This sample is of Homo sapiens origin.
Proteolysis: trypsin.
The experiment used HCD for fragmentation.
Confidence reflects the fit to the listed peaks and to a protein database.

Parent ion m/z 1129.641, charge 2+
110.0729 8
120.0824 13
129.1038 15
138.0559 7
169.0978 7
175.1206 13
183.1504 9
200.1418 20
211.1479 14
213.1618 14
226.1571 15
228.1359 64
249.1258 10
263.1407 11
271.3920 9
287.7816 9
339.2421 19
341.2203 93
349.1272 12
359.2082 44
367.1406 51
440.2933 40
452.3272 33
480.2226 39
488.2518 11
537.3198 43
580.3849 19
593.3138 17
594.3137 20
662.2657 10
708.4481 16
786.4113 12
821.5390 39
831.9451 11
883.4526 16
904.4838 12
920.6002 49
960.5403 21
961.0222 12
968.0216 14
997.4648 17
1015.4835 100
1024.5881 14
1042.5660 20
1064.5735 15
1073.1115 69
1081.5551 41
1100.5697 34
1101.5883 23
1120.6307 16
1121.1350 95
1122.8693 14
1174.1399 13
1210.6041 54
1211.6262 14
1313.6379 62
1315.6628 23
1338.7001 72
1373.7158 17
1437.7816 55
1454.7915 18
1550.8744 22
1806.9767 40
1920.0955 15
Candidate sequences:
#1 IPKIQQLVKEFFNGKEPSR - confident
Molecular formula: C104H168N28O28 | Theoretical neutral mass: 2257.2583 Da | Explained intensity: 52% | Protein match: Endoplasmic reticulum chaperone BiP (HSPA5, P11021) | Residues the ladder does not order: F11-K15, P17-S18
Peak annotations: {"175.1206": "y1", "359.2082": "y3", "488.2518": "y4", "1081.5551": "y9", "1210.6041": "y10", "1338.7001": "y11", "1437.7816": "y12", "1550.8744": "y13", "1806.9767": "y15", "960.5403": "y16^2", "1024.5881": "y17^2", "1073.1115": "y18^2", "211.1479": "b2", "339.2421": "b3", "452.3272": "b4", "580.3849": "b5", "708.4481": "b6", "821.5390": "b7", "920.6002": "b8", "1064.5735": "y18-NH3^2", "183.1504": "a2", "1120.6307": "precursor-H2O^2", "1121.1350": "precursor-NH3^2", "213.1618": "internal LV", "226.1571": "internal PK", "341.2203": "internal QLV", "120.0824": "imm. F"}